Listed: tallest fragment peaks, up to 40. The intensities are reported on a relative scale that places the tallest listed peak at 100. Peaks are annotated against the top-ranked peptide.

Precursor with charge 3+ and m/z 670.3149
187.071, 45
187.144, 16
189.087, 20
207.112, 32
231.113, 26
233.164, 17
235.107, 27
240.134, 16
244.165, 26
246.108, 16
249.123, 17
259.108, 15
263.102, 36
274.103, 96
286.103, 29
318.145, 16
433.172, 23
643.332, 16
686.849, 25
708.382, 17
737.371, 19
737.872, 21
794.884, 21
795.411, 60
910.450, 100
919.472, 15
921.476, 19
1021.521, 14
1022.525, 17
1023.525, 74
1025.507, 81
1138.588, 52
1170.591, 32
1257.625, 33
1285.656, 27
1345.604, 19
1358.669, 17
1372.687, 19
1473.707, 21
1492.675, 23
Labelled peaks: 244.165 is y2; 246.108 is a3; 274.103 is b3; 643.332 is y10^2; 686.849 is y11^2; 737.371 is y12^2; 737.872 is y12^2 iso1; 794.884 is y13^2; 1025.507 is y8; 1138.588 is y9; 1285.656 is y10; 1372.687 is y11
Top hit: SGEFDTSFLDSFRFEKP
Confidence: 0.99
Alternatives: none
Molecular formula: C92H129N21O30; Backbone bonds with an ion: 8 of 16; Source protein: Biotin carboxylase (accC, Q8KG13); Position in protein: 431-447; Taxon: Chlorobaculum tepidum

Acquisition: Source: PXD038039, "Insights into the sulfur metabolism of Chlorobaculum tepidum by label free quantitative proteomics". In terms of species, the sample is from Chlorobaculum tepidum TLS. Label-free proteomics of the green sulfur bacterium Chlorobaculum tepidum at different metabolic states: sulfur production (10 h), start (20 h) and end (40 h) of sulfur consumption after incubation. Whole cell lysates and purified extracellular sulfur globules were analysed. The sample: material: whole cell lysate; time: 40 hours post incubation. The sample was digested using trypsin. Fragmentation method: HCD.